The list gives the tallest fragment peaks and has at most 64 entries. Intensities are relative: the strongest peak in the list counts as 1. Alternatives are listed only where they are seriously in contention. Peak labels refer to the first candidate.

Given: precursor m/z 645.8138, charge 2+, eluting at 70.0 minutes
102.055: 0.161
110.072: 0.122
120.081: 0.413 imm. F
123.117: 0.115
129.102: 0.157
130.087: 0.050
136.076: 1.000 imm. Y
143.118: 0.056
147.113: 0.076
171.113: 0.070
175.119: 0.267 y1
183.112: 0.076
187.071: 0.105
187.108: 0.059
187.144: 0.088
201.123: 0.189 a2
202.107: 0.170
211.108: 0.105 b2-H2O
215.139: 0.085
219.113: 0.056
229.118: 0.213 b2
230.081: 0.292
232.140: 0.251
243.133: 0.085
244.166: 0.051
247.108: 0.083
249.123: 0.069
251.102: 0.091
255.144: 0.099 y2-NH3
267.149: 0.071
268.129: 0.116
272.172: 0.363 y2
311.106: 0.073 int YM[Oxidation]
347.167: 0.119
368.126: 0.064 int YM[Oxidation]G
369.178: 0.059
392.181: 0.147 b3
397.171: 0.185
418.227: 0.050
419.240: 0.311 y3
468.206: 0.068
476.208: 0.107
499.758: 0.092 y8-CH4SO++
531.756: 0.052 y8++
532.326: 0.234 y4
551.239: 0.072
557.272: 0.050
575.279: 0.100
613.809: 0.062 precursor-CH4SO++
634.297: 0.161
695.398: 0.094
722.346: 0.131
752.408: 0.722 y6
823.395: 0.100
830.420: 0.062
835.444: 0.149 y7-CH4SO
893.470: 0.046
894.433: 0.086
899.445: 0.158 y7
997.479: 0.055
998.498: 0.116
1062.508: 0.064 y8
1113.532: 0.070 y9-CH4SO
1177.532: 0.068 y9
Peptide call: LDYM[Oxidation]GYIFPR
How sure: 99%
Mods: oxidation on M4; Formula: C61H87N13O16S; Precursor error: +1.2 ppm; Share of listed intensity explained: 54%; Backbone bonds with an ion: 8 of 9; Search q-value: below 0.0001; Protein: Serine protease-like protein (Esi_0071_0026, D7G618); Location: 285-294; Taxon: Ectocarpus siliculosus; Measured neutral mass: 1289.613 Da

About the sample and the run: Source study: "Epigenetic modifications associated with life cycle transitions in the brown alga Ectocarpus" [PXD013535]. The biological source of the sample is Ectocarpus siliculosus. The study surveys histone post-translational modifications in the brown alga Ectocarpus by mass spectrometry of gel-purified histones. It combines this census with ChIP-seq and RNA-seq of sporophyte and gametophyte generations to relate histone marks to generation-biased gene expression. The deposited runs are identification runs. Recorded for this sample: strain: Ec32; material: histones from isolated nuclei; extract: acid-extracted histones, SDS-PAGE gel band, protease digest. Enzyme used for proteolysis: trypsin. The spectra come from Q Exactive HF-X, and fragmentation was by HCD.